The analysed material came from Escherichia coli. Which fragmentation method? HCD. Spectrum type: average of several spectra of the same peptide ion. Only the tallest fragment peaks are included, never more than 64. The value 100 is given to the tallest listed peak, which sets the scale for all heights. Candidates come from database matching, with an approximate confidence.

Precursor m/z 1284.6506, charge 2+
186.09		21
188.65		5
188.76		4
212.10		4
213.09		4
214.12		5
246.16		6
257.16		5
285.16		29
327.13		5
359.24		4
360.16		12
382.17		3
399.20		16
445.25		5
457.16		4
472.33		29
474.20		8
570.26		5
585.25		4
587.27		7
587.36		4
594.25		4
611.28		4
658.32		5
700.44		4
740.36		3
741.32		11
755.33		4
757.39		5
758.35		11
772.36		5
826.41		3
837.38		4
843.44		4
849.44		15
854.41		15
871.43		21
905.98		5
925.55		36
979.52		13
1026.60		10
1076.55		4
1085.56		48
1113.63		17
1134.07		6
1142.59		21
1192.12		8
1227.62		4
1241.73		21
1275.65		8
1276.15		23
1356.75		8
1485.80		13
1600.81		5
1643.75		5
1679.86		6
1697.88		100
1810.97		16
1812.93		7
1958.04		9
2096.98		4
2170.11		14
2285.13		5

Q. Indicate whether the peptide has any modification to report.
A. No reportable modification.

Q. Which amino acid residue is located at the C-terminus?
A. Arginine, written R.

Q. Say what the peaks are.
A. [(246.16, "y2"), (359.24, "y3"), (472.33, "y4"), (700.44, "y6"), (925.55, "y8"), (1026.60, "y9"), (1113.63, "y10"), (1241.73, "y11"), (1356.75, "y12"), (1485.80, "y13"), (1600.81, "y14"), (1697.88, "y15"), (849.44, "y15++"), (1810.97, "y16"), (905.98, "y16++"), (1958.04, "y17"), (979.52, "y17++"), (2170.11, "y19"), (1085.56, "y19++"), (1142.59, "y20++"), (1192.12, "y21++"), (186.09, "b2"), (285.16, "b3"), (399.20, "b4"), (611.28, "b6"), (758.35, "b7"), (871.43, "b8"), (1643.75, "b15"), (2096.98, "b19"), (1679.86, "y15-H2O"), (1076.55, "y19-H2O++"), (1134.07, "y20-NH3++"), (382.17, "b4-NH3"), (594.25, "b6-NH3"), (741.32, "b7-NH3"), (854.41, "b8-NH3"), (257.16, "a3"), (843.44, "a8"), (1275.65, "precursor-H2O++"), (1276.15, "precursor-NH3++"), (212.10, "int. NP"), (213.09, "int. PD"), (214.12, "int. VN"), (327.13, "int. NPD"), (360.16, "int. PDF"), (457.16, "int. PDED"), (474.20, "int. NPDF"), (585.25, "int. PDEDK")]

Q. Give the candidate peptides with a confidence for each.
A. NAVNPDFLPDEDKSTPQLDLLAR
Assignment confidence: confident
Other contenders: -